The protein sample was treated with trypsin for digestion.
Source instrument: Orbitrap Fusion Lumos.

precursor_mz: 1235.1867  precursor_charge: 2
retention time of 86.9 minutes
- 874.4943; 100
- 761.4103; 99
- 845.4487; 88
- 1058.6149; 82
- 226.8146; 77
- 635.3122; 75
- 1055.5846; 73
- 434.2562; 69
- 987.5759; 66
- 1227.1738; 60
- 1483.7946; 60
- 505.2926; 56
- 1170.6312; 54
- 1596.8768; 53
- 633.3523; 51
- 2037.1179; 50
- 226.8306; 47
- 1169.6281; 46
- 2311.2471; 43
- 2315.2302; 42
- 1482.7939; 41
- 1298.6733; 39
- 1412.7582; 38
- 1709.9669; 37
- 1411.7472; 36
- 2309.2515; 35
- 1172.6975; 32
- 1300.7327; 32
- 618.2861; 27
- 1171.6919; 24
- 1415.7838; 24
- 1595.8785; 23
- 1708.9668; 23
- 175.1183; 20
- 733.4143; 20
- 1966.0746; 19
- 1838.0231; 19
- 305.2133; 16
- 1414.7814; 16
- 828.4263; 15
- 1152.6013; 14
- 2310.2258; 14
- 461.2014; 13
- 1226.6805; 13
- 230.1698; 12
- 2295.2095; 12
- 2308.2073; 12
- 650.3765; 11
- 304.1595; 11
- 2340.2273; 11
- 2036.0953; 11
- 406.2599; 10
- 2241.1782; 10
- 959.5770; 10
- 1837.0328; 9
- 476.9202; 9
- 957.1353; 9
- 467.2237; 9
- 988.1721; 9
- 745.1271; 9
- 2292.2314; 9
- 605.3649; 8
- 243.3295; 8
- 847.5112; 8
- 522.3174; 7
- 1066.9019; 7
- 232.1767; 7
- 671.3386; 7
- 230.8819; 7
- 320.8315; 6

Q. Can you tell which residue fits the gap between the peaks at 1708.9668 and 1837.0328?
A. The spacing comes out at 128.0660. That corresponds to glutamine (Q), residue mass 128.0586.

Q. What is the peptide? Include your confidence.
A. {"(+304.21)-EAQQLLALENPLPLPAYER": 0.99}

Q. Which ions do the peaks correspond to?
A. 874.49 [b5]; 761.41 [b4]; 845.45 [y7]; 1058.61 [b7]; 635.31 [y5]; 1055.58 [y9]; 434.26 [b1]; 987.58 [b6]; 1483.79 [y13+i]; 505.29 [b2]; 1170.63 [y10+i]; 633.35 [b3]; 1169.63 [y10]; 1482.79 [y13]; 1298.67 [y11]; 1412.76 [y12+i]; 1709.97 [y15+i]; 1411.75 [y12]; 1172.70 [b8+i]; 1300.73 [b9]; 618.29 [y5-NH3]; 1171.69 [b8]; 1415.78 [b10+i]; 1595.88 [y14]; 1708.97 [y15]; 175.12 [y1]; 733.41 [a4]; 1838.02 [y16+i]; 305.21 [intact tag]; 1414.78 [b10]; 828.43 [y7-NH3]; 1152.60 [y10-NH3]; 461.20 [PAYE internal]; 1226.68 [parent-NH3(2+)]; 304.16 [y2]; 2036.10 [y18]; 406.26 [a1]; 959.58 [a6]; 1837.03 [y16]; 467.22 [y3]; 671.34 [PLPAYE internal]